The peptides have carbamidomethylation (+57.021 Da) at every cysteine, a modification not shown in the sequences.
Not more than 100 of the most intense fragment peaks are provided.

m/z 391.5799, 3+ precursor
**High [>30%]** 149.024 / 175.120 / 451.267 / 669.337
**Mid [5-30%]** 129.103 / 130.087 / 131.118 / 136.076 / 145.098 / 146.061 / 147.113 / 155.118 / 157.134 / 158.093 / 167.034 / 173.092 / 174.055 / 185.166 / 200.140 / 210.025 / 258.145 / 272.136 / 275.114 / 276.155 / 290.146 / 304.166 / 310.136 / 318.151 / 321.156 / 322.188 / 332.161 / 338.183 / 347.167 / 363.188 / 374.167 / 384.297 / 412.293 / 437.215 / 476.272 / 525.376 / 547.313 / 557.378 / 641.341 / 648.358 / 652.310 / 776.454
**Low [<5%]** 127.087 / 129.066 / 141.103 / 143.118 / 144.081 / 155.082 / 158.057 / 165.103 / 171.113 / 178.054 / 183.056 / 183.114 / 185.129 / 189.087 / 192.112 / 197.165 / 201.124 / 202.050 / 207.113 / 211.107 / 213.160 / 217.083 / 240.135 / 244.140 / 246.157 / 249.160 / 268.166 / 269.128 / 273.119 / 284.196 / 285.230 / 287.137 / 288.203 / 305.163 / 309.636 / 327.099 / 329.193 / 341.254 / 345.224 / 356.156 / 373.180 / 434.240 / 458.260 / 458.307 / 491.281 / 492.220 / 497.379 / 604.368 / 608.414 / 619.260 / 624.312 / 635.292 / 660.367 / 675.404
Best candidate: KIVAITALSEK [90%]
Modified residues: none
Theoretical neutral mass: 1171.7176 Da
Intensity explained: 17%
Bonds covered: 8 of 10
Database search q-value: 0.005
Protein match: Cytochrome f (petA, P23577)
Residues: 209-219
Stretches of unproven order: K1-V3
Interpreted peaks: 147.113 = y1, 276.155 = y2, 363.188 = y3, 476.272 = y4, 547.313 = y5, 648.358 = y6, 341.254 = b3, 412.293 = b4, 525.376 = b5, 129.103 = y1-H2O, 130.087 = y1-NH3, 258.145 = y2-H2O, 173.092 = y3-H2O(2+), 458.260 = y4-H2O, 608.414 = b6-H2O, 384.297 = a4, 497.379 = a5

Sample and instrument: Sample origin: Chlamydomonas reinhardtii. Enzyme: trypsin. Acquisition was done on Orbitrap Exploris 480.